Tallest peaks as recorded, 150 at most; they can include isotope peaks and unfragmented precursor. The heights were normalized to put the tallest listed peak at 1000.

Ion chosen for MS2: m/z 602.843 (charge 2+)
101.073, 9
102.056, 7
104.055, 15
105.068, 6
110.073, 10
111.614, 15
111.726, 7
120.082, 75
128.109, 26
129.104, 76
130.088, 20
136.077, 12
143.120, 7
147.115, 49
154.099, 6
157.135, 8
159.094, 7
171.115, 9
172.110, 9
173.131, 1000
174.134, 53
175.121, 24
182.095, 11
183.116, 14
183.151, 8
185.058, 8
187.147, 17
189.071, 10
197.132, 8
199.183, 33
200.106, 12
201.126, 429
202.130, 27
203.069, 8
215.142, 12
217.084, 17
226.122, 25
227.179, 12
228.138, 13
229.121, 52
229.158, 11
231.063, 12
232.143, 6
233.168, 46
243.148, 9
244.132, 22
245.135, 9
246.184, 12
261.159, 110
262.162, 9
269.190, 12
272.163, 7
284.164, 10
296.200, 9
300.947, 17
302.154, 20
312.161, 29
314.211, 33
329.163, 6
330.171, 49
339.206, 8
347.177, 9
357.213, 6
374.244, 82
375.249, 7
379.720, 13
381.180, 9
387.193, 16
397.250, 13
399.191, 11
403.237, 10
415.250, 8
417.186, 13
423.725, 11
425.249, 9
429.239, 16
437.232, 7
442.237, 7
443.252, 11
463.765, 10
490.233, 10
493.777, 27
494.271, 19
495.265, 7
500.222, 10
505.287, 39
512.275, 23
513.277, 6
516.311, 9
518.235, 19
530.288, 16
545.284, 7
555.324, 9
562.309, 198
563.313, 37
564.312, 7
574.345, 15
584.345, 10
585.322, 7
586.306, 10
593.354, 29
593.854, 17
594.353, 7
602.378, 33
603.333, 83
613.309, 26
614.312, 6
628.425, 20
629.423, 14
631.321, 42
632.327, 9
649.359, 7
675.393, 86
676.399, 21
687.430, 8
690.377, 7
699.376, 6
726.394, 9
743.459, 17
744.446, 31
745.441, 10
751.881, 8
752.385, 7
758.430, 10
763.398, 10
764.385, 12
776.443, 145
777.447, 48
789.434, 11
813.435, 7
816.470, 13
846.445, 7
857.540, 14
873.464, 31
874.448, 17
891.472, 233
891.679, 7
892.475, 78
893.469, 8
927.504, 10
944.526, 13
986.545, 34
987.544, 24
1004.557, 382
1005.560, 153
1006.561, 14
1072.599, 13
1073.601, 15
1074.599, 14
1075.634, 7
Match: SILDTLGMLNK
Confidence in the match: 99%
Close rivals: nothing close
Chemical formula: C52H93N13O17S
Calculated mass: 1203.6533 Da
Matched intensity: 77%
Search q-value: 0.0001
Labelled peaks: {"147.115": "y1", "261.159": "y2", "374.244": "y3", "505.287": "y4", "562.309": "y5", "675.393": "y6", "776.443": "y7", "891.472": "y8", "1004.557": "y9", "201.126": "b2", "314.211": "b3", "429.239": "b4", "530.288": "b5", "944.526": "b9", "129.104": "y1-H2O", "130.088": "y1-NH3", "243.148": "y2-H2O", "244.132": "y2-NH3", "545.284": "y5-NH3", "758.430": "y7-H2O", "379.720": "y7-H2O++", "873.464": "y8-H2O", "874.448": "y8-NH3", "437.232": "y8-H2O++", "986.545": "y9-H2O", "493.777": "y9-H2O++", "494.271": "y9-NH3++", "183.116": "b2-H2O", "296.200": "b3-H2O", "512.275": "b5-H2O", "813.435": "b8-H2O", "173.131": "a2", "143.120": "int. LG-CO", "171.115": "int. LG", "187.147": "int. TL-CO", "189.071": "int. GM", "197.132": "int. TL-H2O", "199.183": "int. IL-CO", "215.142": "int. TL", "217.084": "int. DT", "227.179": "int. IL", "228.138": "int. LN", "229.121": "int. LD", "245.135": "int. ML", "272.163": "int. TLG", "312.161": "int. LDT-H2O", "330.171": "int. LDT", "387.193": "int. DTLG", "104.055": "Imm-M", "174.134": "a2 iso1", "202.130": "b2 iso1", "262.162": "y2 iso1", "375.249": "y3 iso1", "513.277": "b5-H2O iso1", "563.313": "y5 iso1", "564.312": "y5 iso2", "676.399": "y6 iso1", "777.447": "y7 iso1", "892.475": "y8 iso1", "987.544": "y9-H2O iso1", "1005.560": "y9 iso1", "1006.561": "y9 iso2"}

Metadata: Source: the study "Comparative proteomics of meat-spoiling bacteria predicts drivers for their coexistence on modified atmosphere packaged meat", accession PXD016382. The sample: material: bacterial cells; medium: meat simulation medium; time: exponential growth phase. Peptides were produced with trypsin as the protease. Run on Q Exactive HF-X, fragmented with HCD.